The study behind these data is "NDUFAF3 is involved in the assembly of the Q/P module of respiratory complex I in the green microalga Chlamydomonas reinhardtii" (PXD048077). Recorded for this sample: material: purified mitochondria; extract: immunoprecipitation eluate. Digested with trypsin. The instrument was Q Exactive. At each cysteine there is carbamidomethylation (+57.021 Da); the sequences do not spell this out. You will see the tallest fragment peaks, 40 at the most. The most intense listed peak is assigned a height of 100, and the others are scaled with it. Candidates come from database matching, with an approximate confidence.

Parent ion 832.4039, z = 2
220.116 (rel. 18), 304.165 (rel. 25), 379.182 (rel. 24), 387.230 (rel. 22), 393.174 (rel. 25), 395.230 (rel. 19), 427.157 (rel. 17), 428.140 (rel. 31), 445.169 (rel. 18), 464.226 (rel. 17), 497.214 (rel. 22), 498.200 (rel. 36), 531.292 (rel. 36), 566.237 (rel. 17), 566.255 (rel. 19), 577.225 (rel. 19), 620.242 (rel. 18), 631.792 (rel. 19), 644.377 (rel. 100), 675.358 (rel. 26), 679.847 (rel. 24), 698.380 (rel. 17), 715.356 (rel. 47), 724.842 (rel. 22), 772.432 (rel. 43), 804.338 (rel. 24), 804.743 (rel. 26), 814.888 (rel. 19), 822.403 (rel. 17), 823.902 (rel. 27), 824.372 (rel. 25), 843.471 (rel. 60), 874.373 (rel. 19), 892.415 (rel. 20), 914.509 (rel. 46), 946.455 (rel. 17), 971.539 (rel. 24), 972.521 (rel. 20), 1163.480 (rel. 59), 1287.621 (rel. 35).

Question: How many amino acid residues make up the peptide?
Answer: The peptide is 16 residues long.

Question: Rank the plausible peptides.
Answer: SFAASNDGAAQLNLER
Confidence in the match: very high

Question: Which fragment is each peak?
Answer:
| m/z | ion |
|---|---|
| 304.165 | y2 |
| 531.292 | y4 |
| 644.377 | y5 |
| 679.847 | y13++ |
| 715.356 | y14++ |
| 772.432 | y6 |
| 823.902 | precursor-NH3++ |
| 843.471 | y7 |
| 874.373 | b10-H2O |
| 914.509 | y8 |
| 971.539 | y9 |
| 1287.621 | y12 |

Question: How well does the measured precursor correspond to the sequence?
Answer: The calculated value is m/z 832.4054, and the resulting error is -1.8 ppm.

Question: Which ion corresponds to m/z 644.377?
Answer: You are looking at y5 at m/z 644.377, which corresponds to the last 5 residues (LNLER), charge 1+.